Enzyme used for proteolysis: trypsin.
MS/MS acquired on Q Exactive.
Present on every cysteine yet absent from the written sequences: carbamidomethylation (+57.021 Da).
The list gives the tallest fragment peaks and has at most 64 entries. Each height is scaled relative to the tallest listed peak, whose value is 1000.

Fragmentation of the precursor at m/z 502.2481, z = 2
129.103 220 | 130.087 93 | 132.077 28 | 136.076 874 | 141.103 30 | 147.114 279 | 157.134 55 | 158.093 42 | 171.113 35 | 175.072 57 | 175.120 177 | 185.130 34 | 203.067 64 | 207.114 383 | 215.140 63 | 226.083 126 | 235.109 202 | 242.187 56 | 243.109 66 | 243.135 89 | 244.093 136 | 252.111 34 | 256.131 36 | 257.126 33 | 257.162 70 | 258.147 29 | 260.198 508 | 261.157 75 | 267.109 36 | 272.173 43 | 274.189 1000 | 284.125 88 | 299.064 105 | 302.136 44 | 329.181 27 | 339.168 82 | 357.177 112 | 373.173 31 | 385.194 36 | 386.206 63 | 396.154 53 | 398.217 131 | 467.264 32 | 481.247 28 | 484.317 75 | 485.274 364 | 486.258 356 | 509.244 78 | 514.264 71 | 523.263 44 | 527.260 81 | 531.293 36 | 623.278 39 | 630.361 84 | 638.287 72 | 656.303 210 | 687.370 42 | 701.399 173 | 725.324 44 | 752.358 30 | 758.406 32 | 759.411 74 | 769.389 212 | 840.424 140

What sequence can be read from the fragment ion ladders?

The neutral mass of the precursor (m/z 502.2481, 2+) is 1002.482 Da.

y series, C-terminal end first, starting from the mass of water plus a proton (19.018):
y1 147.114: +128.096 = K
y2 261.157: +114.043 = N
y3 398.217: +137.060 = H
y4 527.260: +129.043 = E
y5 656.303: +129.043 = E
y6 769.389: +113.086 = L/I
y7 840.424: +71.035 = A
Remaining mass between the last y ion and MH+: 163.06 = Y

Match: YAIEEHNK, calculated mass 1002.477 Da. Telling L from I takes more than these masses.

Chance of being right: 99%
Marked peaks:
129.103: y1-H2O
130.087: y1-NH3
136.076: imm. Y
147.114: y1
207.114: a2
235.109: b2
261.157: y2
385.194: y6++
396.154: EEH internal
398.217: y3
509.244: y4-H2O
527.260: y4
638.287: y5-H2O
656.303: y5
725.324: b6-H2O
752.358: y6-NH3
769.389: y6
840.424: y7